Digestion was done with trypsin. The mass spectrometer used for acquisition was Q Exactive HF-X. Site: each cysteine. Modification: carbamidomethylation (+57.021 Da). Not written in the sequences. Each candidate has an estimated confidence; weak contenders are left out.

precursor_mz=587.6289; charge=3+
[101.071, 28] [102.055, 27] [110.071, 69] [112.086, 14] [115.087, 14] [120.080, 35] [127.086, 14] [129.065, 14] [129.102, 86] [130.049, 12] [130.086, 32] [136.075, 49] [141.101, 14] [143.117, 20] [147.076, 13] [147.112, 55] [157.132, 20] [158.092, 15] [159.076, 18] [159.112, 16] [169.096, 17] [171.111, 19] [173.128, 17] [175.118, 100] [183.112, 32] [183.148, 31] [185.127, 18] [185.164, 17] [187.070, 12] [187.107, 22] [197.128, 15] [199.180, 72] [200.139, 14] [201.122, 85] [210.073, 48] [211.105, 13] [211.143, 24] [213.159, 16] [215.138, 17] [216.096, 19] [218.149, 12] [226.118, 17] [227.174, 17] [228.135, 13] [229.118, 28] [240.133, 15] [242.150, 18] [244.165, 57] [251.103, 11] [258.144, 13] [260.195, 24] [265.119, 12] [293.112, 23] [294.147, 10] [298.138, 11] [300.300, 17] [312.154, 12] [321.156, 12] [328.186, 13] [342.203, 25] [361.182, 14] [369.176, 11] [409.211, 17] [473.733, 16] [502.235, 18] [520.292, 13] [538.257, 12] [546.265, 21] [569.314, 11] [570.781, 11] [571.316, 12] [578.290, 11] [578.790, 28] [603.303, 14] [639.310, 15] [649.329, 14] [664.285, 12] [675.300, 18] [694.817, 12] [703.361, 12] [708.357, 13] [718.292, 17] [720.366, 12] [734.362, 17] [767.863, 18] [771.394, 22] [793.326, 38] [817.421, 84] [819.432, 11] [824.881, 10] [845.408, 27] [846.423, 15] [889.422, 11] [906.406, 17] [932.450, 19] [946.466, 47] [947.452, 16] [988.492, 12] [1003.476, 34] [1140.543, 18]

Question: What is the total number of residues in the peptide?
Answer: 15 amino acid residues.

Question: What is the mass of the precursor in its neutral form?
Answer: 1759.865 Da, where the mass equals 3 times (m/z − 1.00728).

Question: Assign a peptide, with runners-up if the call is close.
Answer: {"IIEQHHADPAEMLTR": "99%"}

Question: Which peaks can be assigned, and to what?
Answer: 175.118 [y1]; 520.292 [y4]; 649.329 [y5]; 720.366 [y6]; 817.421 [y7]; 409.211 [y7^2]; 932.450 [y8]; 1003.476 [y9]; 1140.543 [y10]; 570.781 [y10^2]; 639.310 [y11^2]; 767.863 [y13^2]; 227.174 [b2]; 158.092 [y1-NH3]; 694.817 [y12-NH3^2]; 734.362 [b13-H2O^2]; 199.180 [a2]; 298.138 [int PAE]; 101.071 [immonium Q]; 102.055 [immonium E]; 110.071 [immonium H]; 112.086 [immonium R-NH3]

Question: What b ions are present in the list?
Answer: b2.